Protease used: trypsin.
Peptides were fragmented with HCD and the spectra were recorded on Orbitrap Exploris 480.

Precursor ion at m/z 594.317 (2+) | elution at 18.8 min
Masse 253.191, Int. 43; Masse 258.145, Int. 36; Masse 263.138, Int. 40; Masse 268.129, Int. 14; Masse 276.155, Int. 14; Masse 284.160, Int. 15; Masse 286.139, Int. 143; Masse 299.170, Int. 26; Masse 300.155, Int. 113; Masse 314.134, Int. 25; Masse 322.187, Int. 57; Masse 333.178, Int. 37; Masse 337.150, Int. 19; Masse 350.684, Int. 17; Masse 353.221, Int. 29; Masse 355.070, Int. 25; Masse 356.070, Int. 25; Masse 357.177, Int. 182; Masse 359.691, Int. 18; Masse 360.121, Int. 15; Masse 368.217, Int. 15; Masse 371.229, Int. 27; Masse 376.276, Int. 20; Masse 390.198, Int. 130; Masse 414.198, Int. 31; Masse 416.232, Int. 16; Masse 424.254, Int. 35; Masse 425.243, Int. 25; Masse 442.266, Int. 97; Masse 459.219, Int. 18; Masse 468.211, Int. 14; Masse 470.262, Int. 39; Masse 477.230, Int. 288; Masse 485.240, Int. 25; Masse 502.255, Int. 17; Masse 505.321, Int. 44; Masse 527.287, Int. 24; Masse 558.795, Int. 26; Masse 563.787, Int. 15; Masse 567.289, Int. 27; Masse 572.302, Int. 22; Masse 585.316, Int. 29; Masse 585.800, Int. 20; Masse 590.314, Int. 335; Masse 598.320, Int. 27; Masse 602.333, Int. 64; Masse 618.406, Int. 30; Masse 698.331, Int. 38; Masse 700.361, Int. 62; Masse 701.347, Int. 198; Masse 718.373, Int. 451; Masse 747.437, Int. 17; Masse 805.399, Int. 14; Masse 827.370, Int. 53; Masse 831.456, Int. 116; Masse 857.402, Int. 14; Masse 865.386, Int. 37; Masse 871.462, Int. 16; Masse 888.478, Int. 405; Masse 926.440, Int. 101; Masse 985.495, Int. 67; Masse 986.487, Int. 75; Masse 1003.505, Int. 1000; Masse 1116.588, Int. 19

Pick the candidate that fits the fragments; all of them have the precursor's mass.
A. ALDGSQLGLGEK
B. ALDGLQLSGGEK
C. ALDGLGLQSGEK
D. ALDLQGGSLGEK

Answer: B, ALDGLQLSGGEK.

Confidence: 0.99
Annotated peaks: y2-18 (258.145), y2 (276.155), int. LDG (286.139), int. GLQ (299.170), b3 (300.155), y3 (333.178), y7-18(2+) (350.684), b4 (357.177), y7(2+) (359.691), y4 (390.198), int. DGLQ (414.198), y8(2+) (416.232), a5 (442.266), y5-18 (459.219), b5 (470.262), y5 (477.230), y10(2+) (502.255), y11(2+) (558.795), y6-18 (572.302), parent-18(2+) (585.316), parent-17(2+) (585.800), y6 (590.314), b6 (598.320), y7-18 (700.361), y7-17 (701.347), y7 (718.373), y8 (831.456), y9 (888.478), y10-18 (985.495), y10-17 (986.487), y10 (1003.505), y11 (1116.588)
Another precursor seems to contribute: YVVEMYASAR [z=2] - b2 (263.138), y5 (567.289), y6 (698.331), y7 (827.370), y8 (926.440)